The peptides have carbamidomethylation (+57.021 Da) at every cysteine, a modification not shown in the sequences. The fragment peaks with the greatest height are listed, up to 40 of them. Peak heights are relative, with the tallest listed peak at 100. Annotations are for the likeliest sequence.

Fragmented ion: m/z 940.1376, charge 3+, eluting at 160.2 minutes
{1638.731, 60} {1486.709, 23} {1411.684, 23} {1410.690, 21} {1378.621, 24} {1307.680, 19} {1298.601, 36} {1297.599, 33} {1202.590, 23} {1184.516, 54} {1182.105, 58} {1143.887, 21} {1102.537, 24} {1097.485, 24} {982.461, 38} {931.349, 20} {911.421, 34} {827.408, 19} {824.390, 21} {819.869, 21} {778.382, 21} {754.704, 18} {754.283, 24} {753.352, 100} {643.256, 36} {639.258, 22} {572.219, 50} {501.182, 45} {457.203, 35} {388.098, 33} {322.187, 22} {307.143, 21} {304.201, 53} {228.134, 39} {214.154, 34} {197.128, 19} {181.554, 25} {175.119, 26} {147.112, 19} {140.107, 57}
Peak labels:
| m/z | ion |
|---|---|
| 147.112 | y1 +K |
| 753.352 | y7 |
| 824.390 | y8 +A |
| 911.421 | y9 +S |
| 982.461 | y10 +A |
| 1097.485 | y11 +D |
| 1184.516 | y12 +S |
| 1297.599 | y13 +L |
| 1410.690 | y14 +I |
| 228.134 | b2 +LN |
| 457.203 | b4 +ND |
| 1298.601 | y13 13C |
| 1411.684 | y14 13C |
Possible sequences:
* LNNDPGWK[+56.0262]NLTVILSDASAPGEGEHK (weak)
Measured neutral mass: 2817.391 Da

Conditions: Organisms in this study: Escherichia coli and Homo sapiens. Live, formaldehyde-fixed or fixed+permeabilized A549 cells labeled with 1 mM NHS ester for 30 min, Tris-quenched, formaldehyde reversed by boiling, SP3 cleanup, trypsin digest, C18 ZipTip; nanoLC C18 50 cm, Orbitrap Eclipse DDA stepped HCD. Sample details: strain: A549; material: cells; treatment: 4% formaldehyde fixation; dose: 1 mM labeling reagent; time: 30 min labeling; medium: Ham's F-12K with 10% FBS. Protease for the digest: trypsin. Fragment spectra were generated by HCD and measured on Orbitrap Eclipse.